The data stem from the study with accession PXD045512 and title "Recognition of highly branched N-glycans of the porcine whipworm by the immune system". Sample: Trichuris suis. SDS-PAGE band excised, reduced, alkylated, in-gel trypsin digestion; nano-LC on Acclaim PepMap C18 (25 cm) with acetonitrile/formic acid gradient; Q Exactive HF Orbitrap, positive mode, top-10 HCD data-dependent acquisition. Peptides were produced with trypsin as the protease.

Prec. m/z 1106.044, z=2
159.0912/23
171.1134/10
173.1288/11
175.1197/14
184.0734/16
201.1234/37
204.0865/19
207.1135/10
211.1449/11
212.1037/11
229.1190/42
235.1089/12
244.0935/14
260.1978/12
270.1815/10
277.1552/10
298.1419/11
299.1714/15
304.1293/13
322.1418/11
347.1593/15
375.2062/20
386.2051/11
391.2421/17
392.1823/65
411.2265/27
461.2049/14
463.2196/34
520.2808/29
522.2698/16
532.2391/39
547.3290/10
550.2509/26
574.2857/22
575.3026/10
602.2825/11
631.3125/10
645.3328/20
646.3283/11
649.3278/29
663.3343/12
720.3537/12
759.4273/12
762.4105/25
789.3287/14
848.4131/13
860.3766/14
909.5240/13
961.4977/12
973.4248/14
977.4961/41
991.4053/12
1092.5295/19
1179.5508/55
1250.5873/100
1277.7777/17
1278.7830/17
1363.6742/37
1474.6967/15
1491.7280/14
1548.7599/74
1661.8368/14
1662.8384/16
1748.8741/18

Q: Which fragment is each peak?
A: 171.1134 [internal LG]; 201.1234 [a2]; 207.1135 [internal YA-CO]; 229.1190 [b2]; 235.1089 [internal YA]; 260.1978 [y2]; 277.1552 [internal LY]; 299.1714 [internal LGQ]; 304.1293 [internal YAS-H2O]; 322.1418 [internal YAS]; 386.2051 [internal SLGQ]; 391.2421 [y3]; 392.1823 [b3]; 463.2196 [b4]; 520.2808 [y4]; 532.2391 [b5-H2O]; 550.2509 [b5]; 631.3125 [y5-H2O]; 645.3328 [b6-H2O]; 649.3278 [y5]; 663.3343 [b6]; 720.3537 [b7]; 762.4105 [y6]; 848.4131 [b8]; 961.4977 [b9]; 977.4961 [y8]; 1092.5295 [y9]; 1179.5508 [y10]; 1250.5873 [y11]; 1363.6742 [y12]; 1474.6967 [y13-NH3]; 1491.7280 [y13]; 1548.7599 [y14]; 1661.8368 [y15]; 1662.8384 [y15+i]; 1748.8741 [y16]

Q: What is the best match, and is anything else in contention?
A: DLYASLGQIASDSQLEEMIK - very high, 99%